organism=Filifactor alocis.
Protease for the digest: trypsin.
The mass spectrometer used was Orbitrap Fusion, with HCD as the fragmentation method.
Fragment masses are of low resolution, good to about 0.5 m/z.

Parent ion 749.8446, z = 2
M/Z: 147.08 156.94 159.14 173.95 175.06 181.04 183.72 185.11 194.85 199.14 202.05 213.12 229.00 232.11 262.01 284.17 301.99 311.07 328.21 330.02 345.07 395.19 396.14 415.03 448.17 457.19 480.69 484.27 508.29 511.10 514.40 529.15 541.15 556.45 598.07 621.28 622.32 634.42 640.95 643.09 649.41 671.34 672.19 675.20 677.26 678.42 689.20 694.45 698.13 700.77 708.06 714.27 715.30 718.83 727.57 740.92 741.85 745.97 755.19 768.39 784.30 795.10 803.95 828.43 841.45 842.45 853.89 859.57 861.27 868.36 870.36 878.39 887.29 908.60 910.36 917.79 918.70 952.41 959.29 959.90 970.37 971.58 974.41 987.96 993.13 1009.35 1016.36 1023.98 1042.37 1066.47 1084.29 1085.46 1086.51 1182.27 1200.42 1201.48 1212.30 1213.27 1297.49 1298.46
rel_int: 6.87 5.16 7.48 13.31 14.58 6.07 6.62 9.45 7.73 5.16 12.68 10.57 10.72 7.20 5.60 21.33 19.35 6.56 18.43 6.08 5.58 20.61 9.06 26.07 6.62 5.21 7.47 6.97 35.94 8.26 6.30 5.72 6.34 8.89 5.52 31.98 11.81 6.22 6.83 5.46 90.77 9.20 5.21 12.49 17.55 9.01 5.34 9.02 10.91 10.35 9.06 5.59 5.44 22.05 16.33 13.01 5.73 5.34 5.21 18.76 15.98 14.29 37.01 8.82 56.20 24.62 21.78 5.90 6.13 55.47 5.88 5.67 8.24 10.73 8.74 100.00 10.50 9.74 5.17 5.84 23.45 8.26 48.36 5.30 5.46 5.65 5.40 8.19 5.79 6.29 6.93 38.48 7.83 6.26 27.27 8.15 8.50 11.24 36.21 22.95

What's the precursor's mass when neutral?
Using (m/z − 1.00728) × 2, the mass is 1497.675 Da.

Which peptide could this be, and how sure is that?
NSPDDEGYIIYGR [0.99]

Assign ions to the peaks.
y11++: 649.41
y7: 841.45
y9: 1085.46
y11: 1297.49
y4: 508.29
y5: 621.28
y10: 1200.42
y7 isotope: 842.45
y8: 970.37
y11 isotope: 1298.46
y3: 395.19
y6: 784.30
y1: 175.06
a2: 173.95
precursor-H2O++: 740.92
b2: 202.05
y5 isotope: 622.32
b7-NH3: 698.13
y8-H2O: 952.41
b2-NH3: 185.11
b5-H2O: 511.10
y10 isotope: 1201.48
y2: 232.11
b8-NH3: 861.27
b5: 529.15
b8: 878.39
y1-H2O: 156.94

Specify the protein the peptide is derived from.
histidine kinase (HMPREF0389_01214, D6GSX7), residues 149 to 161.